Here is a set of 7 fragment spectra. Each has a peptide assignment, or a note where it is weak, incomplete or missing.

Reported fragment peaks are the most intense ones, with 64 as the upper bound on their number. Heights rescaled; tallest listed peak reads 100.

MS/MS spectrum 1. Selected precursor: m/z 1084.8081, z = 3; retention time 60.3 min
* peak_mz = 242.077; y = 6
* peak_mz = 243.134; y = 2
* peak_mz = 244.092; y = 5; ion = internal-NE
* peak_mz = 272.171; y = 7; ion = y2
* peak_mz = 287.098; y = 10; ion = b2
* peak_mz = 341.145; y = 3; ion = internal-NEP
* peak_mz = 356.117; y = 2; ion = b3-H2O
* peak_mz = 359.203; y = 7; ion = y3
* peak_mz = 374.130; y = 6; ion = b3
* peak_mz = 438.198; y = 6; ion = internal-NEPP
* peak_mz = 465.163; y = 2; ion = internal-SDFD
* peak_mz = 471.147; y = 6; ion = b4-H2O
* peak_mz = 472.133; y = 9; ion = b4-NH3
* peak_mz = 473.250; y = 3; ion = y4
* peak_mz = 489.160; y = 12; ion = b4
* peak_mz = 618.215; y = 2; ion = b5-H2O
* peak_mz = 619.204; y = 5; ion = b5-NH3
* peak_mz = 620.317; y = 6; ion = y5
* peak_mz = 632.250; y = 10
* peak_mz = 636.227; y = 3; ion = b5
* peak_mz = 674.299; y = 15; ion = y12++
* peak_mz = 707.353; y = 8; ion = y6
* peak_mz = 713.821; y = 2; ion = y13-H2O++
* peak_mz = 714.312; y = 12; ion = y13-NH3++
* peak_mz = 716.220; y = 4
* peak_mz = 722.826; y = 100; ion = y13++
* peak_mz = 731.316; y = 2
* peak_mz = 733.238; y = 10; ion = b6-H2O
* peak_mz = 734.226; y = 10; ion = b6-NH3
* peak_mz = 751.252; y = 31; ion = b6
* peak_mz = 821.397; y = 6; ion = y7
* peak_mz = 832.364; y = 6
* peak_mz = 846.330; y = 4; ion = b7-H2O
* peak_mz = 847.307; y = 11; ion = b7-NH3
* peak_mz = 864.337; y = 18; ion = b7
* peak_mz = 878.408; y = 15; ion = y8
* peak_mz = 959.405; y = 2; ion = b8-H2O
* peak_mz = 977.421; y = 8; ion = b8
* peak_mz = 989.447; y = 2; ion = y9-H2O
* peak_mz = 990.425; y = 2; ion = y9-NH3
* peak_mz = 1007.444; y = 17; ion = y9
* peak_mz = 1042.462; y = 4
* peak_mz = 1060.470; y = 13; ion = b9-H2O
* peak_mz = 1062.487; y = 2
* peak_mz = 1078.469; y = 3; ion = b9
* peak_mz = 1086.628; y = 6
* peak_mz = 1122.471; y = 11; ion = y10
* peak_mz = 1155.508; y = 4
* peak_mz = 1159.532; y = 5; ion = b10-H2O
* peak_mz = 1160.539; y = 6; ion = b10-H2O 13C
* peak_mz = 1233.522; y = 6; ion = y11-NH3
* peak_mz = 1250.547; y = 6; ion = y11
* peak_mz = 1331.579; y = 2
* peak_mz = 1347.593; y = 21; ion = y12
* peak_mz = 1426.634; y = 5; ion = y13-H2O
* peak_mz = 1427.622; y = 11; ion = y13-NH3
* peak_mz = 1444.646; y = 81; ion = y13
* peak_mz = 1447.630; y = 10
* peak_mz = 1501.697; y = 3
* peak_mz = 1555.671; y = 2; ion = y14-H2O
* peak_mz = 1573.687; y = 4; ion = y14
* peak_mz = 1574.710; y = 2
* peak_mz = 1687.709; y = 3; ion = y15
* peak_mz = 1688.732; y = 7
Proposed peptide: [+57.0215]-DNSDFDLLTVSETANEPPQDEGNSFNSPR
Reliability: possible
Alternatives: D[+57.0215]NSDFDLLTVSETANEPPQDEGNSFNSPR [unlikely]

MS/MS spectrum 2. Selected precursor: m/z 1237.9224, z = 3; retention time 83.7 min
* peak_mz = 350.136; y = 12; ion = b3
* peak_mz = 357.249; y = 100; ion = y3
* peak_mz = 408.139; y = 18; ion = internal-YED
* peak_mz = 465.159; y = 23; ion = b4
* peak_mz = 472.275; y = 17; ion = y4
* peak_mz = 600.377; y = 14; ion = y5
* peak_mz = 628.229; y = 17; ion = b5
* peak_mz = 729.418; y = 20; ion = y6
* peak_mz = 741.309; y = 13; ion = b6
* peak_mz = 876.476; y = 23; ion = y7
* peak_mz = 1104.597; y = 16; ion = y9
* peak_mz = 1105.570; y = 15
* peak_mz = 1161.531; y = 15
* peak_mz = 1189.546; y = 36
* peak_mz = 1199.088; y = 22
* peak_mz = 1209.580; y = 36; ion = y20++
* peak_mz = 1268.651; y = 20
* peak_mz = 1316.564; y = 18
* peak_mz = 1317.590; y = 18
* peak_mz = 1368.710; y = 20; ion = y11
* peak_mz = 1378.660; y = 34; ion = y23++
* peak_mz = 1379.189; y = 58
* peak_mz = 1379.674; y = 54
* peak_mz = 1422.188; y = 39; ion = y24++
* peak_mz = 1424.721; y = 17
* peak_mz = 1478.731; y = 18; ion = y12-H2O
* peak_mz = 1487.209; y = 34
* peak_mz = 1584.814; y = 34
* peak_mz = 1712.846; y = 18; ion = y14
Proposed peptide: GYEDYLQSPLQPLMDNLESQTYEVFEKDPIK with a sodium ion in place of a proton (+21.982 Da); the site is not settled
Reliability: probable
Alternatives: none in contention

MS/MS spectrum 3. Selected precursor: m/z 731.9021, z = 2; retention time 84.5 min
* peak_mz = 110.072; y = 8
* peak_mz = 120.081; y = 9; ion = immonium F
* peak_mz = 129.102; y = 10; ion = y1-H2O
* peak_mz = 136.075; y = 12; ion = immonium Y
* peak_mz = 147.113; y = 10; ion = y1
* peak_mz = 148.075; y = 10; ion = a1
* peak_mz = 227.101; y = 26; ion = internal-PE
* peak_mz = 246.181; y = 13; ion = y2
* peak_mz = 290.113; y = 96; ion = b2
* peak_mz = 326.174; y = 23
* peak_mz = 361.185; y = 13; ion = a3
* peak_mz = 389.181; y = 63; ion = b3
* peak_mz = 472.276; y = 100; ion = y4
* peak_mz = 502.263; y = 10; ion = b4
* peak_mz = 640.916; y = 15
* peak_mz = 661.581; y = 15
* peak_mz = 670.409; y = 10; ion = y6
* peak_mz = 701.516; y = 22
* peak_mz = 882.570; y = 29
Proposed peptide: [+27.9949]-FNVLQYVVPEVK
Reliability: probable
Alternatives: none in contention
Mass error: +2.0 ppm; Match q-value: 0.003

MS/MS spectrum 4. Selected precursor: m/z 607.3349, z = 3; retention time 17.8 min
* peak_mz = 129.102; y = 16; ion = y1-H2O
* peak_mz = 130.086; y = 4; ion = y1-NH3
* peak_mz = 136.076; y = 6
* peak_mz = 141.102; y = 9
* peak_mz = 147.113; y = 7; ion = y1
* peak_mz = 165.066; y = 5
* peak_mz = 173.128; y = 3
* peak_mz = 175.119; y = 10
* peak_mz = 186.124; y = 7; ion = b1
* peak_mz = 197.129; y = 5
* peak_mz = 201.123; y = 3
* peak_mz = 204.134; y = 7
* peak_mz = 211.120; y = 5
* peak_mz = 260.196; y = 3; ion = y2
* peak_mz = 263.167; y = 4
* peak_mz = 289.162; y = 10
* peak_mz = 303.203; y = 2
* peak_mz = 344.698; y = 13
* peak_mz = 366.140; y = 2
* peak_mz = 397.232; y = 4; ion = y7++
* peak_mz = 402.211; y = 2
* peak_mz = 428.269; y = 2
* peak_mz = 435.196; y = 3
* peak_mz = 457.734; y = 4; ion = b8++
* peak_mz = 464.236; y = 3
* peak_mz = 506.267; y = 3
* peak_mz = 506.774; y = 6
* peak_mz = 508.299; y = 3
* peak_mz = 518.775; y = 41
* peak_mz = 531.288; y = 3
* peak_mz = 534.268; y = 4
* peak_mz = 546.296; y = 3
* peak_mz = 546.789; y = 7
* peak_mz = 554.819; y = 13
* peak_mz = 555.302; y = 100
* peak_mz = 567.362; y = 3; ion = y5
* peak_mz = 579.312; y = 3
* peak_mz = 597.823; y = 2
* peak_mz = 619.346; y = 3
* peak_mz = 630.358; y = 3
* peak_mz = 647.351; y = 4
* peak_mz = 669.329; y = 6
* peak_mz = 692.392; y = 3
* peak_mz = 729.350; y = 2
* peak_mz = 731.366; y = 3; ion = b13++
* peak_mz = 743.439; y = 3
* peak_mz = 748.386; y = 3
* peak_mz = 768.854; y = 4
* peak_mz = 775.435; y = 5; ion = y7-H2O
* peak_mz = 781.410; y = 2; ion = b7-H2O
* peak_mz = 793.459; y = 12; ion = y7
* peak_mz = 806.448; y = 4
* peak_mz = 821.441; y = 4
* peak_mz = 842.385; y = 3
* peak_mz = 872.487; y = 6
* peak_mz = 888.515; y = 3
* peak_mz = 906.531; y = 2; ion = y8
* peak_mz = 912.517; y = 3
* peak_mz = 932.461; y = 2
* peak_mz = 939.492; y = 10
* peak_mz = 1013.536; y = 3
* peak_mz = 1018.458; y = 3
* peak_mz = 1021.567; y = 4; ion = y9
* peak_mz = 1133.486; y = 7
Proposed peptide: [+57.0215]-KAEVEGKDLPEHAVLK
Reliability: unlikely
Alternatives: K[+57.0215]AEVEGKDLPEHAVLK [unlikely]

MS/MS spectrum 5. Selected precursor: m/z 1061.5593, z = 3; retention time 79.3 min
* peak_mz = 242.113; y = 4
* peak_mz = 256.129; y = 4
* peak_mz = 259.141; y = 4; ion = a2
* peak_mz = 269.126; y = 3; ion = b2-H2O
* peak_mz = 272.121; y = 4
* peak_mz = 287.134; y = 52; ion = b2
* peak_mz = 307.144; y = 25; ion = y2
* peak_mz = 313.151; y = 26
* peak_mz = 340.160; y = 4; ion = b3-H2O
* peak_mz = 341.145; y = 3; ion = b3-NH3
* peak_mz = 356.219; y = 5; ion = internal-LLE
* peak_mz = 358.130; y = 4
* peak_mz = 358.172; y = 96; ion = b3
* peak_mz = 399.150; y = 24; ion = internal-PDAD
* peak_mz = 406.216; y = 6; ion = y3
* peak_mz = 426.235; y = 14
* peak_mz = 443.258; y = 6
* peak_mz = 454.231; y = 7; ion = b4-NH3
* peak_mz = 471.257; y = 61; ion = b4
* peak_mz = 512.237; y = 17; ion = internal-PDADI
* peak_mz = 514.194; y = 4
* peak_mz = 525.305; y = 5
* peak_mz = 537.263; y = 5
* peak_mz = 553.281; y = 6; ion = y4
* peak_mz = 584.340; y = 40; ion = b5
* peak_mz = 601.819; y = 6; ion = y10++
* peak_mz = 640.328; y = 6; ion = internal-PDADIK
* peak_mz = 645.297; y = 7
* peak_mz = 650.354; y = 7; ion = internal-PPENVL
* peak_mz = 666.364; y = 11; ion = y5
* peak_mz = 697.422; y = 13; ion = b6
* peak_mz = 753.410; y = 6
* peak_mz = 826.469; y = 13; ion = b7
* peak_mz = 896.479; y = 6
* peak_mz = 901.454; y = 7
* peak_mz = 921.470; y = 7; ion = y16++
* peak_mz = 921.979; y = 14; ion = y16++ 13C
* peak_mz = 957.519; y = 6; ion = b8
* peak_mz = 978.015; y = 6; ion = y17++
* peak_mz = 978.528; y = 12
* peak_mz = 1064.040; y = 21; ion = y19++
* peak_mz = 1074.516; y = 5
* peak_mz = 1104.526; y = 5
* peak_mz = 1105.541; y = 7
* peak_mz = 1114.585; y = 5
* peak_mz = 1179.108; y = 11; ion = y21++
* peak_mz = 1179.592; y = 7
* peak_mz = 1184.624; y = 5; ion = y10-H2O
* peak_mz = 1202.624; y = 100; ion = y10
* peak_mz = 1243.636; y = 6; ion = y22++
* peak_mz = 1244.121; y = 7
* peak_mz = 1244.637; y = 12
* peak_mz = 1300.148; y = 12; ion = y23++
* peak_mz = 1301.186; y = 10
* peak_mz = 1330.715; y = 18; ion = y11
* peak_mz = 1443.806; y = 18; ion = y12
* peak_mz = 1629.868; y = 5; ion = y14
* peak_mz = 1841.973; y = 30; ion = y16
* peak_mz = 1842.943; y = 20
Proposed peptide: [+57.0215]-TQAILLEMVGDLPDADIKPPENVLFVC[+57.0215]K
Reliability: likely
Alternatives: none in contention

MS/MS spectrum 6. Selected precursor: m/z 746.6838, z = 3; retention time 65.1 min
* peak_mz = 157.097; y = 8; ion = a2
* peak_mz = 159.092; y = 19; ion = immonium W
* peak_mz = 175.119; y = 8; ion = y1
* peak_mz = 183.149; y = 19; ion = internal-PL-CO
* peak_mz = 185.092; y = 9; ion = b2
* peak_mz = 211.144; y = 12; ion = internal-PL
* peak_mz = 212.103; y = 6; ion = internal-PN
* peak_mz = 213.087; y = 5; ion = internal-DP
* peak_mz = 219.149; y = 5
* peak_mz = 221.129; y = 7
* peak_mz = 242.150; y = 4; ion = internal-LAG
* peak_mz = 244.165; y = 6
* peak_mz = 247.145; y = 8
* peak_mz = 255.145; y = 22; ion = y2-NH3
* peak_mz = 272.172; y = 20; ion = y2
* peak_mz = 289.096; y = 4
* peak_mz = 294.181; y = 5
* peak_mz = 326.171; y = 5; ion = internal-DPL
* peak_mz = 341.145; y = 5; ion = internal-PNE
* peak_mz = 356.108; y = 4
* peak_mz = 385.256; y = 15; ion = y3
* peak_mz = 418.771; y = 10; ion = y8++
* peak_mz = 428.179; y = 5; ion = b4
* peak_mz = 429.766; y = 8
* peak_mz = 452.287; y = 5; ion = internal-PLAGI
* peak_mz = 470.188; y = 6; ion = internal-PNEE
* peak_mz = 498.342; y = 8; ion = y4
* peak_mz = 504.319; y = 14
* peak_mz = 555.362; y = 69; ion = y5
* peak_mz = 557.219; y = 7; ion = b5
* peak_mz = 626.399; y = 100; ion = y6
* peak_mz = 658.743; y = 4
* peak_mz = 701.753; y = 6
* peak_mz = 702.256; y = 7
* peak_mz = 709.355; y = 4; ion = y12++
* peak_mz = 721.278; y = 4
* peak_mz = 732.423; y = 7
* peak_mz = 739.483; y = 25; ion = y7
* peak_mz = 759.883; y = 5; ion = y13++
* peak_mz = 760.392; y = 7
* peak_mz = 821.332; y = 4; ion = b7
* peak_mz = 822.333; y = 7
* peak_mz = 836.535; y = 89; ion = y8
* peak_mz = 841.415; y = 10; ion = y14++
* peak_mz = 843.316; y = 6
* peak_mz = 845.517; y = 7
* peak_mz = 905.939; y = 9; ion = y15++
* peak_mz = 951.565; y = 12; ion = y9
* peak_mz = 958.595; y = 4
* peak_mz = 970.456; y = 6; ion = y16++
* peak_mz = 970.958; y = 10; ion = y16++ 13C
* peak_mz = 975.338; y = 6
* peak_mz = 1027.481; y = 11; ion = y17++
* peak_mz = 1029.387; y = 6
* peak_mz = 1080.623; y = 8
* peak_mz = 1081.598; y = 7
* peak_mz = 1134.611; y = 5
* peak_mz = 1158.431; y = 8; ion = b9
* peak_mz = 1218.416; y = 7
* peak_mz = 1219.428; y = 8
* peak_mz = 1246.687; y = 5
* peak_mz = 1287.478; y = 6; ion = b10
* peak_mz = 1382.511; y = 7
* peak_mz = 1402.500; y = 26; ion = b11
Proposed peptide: SPNEEYTWEEDPLAGIIPR with a sodium ion in place of a proton (+21.982 Da); the site is not settled
Reliability: probable
Alternatives: none in contention

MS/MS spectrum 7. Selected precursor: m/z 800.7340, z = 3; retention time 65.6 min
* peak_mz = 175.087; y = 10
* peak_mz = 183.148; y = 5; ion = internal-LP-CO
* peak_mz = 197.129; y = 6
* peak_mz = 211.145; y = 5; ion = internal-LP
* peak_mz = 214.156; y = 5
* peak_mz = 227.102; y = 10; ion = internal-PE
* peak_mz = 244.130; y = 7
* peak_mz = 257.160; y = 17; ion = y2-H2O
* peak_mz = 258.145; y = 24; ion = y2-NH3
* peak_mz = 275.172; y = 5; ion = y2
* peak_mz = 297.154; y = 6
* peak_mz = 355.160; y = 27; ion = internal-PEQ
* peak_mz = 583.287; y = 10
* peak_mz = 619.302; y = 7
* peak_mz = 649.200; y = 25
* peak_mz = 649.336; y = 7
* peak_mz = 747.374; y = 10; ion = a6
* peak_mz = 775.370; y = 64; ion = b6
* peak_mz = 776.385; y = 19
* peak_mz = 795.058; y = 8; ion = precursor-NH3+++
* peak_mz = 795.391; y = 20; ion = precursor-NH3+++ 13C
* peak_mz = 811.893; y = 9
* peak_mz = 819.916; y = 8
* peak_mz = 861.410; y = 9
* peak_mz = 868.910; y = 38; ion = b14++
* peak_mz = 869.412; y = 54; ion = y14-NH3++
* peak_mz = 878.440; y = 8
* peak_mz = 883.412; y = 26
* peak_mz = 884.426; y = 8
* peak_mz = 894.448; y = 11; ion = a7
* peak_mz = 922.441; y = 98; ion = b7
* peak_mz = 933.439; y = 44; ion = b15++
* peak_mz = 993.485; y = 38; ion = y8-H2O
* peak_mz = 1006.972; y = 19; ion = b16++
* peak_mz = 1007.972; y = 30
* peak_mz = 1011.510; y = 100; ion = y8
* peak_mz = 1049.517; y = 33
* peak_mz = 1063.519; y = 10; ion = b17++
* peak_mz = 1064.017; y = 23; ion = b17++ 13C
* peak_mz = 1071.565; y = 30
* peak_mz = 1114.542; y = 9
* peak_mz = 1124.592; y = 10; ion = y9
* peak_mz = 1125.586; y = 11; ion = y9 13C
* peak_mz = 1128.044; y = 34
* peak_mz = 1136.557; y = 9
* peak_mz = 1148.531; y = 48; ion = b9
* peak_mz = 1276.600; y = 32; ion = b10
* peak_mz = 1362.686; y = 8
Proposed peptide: INDRFEFPEQLPLDEFLQK, carrying a sodium ion in place of a proton (+21.982 Da) at an undetermined site
Reliability: probable
Alternatives: none in contention

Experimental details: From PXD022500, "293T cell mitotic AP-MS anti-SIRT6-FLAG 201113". Sample: Homo sapiens. The study asks how SIRT6 and the anaphase-promoting complex (APC/C) regulate each other during mitosis. HEK293T cells stably expressing FLAG-tagged SIRT6 or an empty vector were arrested in mitosis with paclitaxel, and anti-FLAG immunoprecipitates were analysed by affinity purification mass spectrometry to find SIRT6 interaction partners. Recorded for this sample: strain: HEK293T; material: cells; treatment: paclitaxel (mitotic arrest); time: mitosis; medium: DMEM with 10% fetal bovine serum; extract: anti-FLAG immunoprecipitation, in-gel digest. For digestion, trypsin was used. Instrument: Q Exactive HF, HCD.